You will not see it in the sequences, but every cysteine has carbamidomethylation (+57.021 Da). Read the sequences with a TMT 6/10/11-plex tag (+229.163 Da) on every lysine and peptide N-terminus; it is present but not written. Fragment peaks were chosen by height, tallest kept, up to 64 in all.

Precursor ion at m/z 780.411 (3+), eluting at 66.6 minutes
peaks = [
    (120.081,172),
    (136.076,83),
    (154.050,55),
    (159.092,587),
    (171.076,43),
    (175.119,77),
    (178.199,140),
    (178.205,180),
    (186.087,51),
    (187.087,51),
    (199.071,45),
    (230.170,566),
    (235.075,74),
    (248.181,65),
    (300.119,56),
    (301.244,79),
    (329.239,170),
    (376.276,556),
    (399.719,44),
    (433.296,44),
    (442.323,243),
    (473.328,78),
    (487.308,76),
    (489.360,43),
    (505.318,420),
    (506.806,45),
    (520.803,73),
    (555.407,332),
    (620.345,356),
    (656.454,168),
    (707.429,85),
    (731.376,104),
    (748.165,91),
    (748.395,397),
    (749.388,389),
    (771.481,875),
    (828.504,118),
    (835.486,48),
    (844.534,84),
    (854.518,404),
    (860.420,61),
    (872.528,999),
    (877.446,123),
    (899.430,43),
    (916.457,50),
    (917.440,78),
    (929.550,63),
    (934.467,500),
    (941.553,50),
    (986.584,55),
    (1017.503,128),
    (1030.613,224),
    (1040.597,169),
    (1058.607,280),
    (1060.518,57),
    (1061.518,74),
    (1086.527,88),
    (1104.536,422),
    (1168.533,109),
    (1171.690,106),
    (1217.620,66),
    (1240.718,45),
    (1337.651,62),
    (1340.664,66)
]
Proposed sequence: VLITDTWISM[Oxidation]GQEDEK
Conf.: high
Not ruled out: none close
Formula: C97[13C]8H169N21[15N]2O34S | Calculated monoisotopic mass: 2338.2132 Da | Bond coverage: 14 of 15 | From protein: Ornithine transcarbamylase, mitochondrial (Otc, P11725) | Cleavage: one end was not made by the enzyme
Ions assigned: {"159.092": "immonium W", "186.087": "internal GQ", "230.170": "cleaved tag", "235.075": "internal SM[Oxidation]", "301.244": "a1", "329.239": "b1", "376.276": "y1", "442.323": "b2", "487.308": "y2-H2O", "505.318": "y2", "555.407": "b3", "620.345": "y3", "656.454": "b4", "731.376": "y4-H2O", "749.388": "y4", "771.481": "b5", "844.534": "a6", "854.518": "b6-H2O", "860.420": "y5-NH3", "872.528": "b6", "877.446": "y5", "916.457": "y6-H2O", "917.440": "y6-NH3", "934.467": "y6", "1017.503": "y7-CH4SO", "1030.613": "a7", "1040.597": "b7-H2O", "1058.607": "b7", "1104.536": "y8-CH4SO", "1168.533": "y8", "1171.690": "b8", "1217.620": "y9-CH4SO", "1240.718": "b9-H2O"}

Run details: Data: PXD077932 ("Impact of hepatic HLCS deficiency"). In terms of species, the sample is from Mus musculus. The protease here was trypsin. Instrument: Orbitrap Fusion Lumos, HCD.